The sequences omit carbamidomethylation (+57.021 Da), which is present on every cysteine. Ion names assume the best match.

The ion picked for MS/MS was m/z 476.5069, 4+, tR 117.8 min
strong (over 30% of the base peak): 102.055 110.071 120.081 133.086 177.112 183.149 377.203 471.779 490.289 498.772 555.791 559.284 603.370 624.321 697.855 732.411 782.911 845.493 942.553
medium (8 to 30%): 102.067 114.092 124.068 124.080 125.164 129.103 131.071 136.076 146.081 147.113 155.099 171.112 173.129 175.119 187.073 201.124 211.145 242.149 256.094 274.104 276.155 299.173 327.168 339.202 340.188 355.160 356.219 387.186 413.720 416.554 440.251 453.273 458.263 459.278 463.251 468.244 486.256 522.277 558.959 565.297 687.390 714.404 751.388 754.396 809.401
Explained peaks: 183.149 = a2; 555.791 = y9++; 624.321 = y10++; 697.855 = y11++; 120.081 = imm. F; 782.911 = y13++; 110.071 = imm. H; 498.772 = y8++; 211.145 = b2; 175.119 = y1; 416.554 = y10+++; 299.173 = internal LQG; 339.202 = b3; 463.251 = y7++; 754.396 = y12++; 340.188 = y5++; 522.277 = y13+++; 413.720 = y6++; 809.401 = y6-NH3
Hits:
- PLQGIFHNAVFNSFRR (prob. 99%)
Monoisotopic mass: 1902.0013 Da | Matched intensity: 36% | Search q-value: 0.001 | Measured neutral mass: 1901.998 Da | Residues the ladder does not order: P1-L2, N12-R15

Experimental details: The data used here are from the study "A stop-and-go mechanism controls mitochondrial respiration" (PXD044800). Sample source (organism): Saccharomyces cerevisiae. Conditions of this sample: material: mitochondria. Proteolytic enzyme: trypsin. The instrument used was Orbitrap Exploris 480.